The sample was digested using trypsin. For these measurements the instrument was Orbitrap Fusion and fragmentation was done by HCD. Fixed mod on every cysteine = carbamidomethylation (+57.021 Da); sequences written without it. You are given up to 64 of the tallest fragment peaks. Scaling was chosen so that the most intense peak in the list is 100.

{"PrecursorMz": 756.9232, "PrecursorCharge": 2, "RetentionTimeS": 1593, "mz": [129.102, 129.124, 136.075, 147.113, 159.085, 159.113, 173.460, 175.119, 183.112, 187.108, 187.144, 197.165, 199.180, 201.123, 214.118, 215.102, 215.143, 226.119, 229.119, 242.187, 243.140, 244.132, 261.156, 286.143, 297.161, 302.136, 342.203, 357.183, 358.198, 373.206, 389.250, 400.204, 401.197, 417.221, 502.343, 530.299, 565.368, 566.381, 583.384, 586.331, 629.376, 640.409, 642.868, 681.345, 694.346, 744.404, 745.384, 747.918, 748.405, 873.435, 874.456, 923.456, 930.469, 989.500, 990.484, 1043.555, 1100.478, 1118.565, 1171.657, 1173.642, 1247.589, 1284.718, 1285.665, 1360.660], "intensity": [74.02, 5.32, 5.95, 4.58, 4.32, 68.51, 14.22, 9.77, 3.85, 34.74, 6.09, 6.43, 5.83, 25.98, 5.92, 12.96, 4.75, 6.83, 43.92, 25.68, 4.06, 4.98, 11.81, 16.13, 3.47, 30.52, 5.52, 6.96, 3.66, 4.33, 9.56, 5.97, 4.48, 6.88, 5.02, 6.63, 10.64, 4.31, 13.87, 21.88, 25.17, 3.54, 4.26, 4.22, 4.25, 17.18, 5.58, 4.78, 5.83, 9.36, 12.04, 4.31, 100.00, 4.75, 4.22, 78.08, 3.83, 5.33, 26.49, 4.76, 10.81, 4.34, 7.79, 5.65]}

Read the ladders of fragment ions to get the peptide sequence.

For precursor m/z 756.9232 and charge 2+: neutral mass 1511.832 Da.

The y ions, taken from the C-terminus, build up from water plus a proton (19.018):
y1 175.119: +156.101 = R
y3 417.221: +242.102 = a mass that would fit N + Q
y4 530.299: +113.078 = L/I
y5 629.376: +99.077 = V
y6 744.404: +115.028 = D
y7 873.435: +129.031 = E
y8 930.469: +57.034 = G
y9 1043.555: +113.086 = L/I
y10 1171.657: +128.102 = K
From the end of the y ladder to the whole peptide (MH+): 341.18 = unidentified residues

We read the b series from the N-terminus, starting from a proton (1.007):
b2 229.119: +228.112 = a mass that would fit D + L/I, or E + V, or M + P
b3 342.203: +113.084 = L/I
b5 583.384: +241.181 = a mass that would fit K + L/I
b6 640.409: +57.025 = G

Combined: (228.112 Da)LKLGEDVL(242.102 Da)R. These steps give only the mass of each gap. I and L are not distinguished.

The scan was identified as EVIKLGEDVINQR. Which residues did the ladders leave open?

Gap 228.112 -> EV (228.111)
Gap 242.102 -> NQ (242.102)
Calculated mass 1511.831 Da; observed 1511.832 Da.

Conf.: almost certain
Labelled peaks:
  175.12 y1
  187.11 int(DV-CO)
  201.12 a2
  215.10 int(DV)
  229.12 b2
  242.19 int(IK)
  342.20 b3
  417.22 y3
  530.30 y4
  565.37 b5-H2O
  583.38 b5
  586.33 y10^2
  629.38 y5
  640.41 b6
  642.87 y11^2
  744.40 y6
  747.92 precursor-H2O^2
  748.41 precursor-NH3^2
  873.44 y7
  930.47 y8
  1043.56 y9
  1171.66 y10
  1284.72 y11